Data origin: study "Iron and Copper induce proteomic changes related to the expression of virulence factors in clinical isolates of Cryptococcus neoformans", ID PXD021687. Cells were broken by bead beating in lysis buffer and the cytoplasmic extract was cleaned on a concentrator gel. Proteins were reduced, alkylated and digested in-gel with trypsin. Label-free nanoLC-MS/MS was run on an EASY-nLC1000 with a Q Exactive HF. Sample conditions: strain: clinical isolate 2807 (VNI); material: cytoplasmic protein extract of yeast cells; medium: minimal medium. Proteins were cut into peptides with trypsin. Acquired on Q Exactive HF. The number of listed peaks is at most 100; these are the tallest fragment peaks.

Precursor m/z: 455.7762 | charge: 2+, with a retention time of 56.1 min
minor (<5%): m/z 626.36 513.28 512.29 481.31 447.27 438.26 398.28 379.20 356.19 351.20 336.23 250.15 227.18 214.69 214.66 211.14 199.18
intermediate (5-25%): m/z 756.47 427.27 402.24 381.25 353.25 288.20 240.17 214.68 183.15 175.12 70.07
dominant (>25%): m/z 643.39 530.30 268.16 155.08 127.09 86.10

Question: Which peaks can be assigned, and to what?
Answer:
y_1 175.12
y_2 288.20
y_3 402.24
y_4 530.30
y_5 643.39
y_6 756.47
y_7^2+ 427.27
b_2 155.08
b_3 268.16
b_4 381.25
y_4-18 512.29
y_4-17 513.28
y_5-17 626.36
b_3-18 250.15
a_2 127.09
a_3 240.17
a_4 353.25
parent-17^2+ 447.27
int(PL-28) 183.15
int(LL-28) 199.18
int(PL) 211.14
int(LL) 227.18
int(LQN) 356.19
P immonium 70.07
L/I immonium 86.10

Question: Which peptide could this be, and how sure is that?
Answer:
* GPLLQNLR (0.99)

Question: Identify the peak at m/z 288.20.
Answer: The peak at m/z 288.20 belongs to y_2, i.e. the last 2 residues (LR), charge 1+.

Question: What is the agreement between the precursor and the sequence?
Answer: Against the calculated m/z of 455.7771, the error is -1.9 ppm.